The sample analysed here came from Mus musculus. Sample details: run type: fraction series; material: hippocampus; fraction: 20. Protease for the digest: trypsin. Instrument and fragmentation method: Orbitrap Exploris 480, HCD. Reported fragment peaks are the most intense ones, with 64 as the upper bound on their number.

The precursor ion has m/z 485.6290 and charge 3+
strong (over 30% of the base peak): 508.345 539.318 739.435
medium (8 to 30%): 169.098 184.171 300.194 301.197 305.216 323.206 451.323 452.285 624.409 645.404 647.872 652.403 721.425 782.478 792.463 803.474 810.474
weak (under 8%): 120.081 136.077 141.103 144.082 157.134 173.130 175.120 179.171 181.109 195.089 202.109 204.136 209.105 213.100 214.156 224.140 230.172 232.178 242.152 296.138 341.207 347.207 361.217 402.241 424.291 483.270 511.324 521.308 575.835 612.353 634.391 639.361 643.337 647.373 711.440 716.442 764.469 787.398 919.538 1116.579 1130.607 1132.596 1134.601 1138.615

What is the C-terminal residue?
Lysine, i.e. K.

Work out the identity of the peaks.
451.323 -> y1 +K[+304.2071], 508.345 -> y2 +G, 645.404 -> y3 +H, 323.206 -> y3++, 716.442 -> y4 +A, 803.474 -> y5 +S, 402.241 -> y5++, 452.285 -> b1 +[+304.2071]-F, 539.318 -> b2 +S, 652.403 -> b3 +I, 739.435 -> b4 +S, 810.474 -> b5 +A, 521.308 -> b2-H2O, 634.391 -> b3-H2O, 721.425 -> b4-H2O, 792.463 -> b5-H2O, 424.291 -> a1, 511.324 -> a2, 624.409 -> a3, 711.440 -> a4, 782.478 -> a5, 181.109 -> int. AH-CO, 195.089 -> int. HG, 209.105 -> int. AH, 296.138 -> int. SAH, 120.081 -> Imm-F, 305.216 -> tag ion

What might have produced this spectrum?
[+304.2071]-FSISAHGK[+304.2071], very high, 99%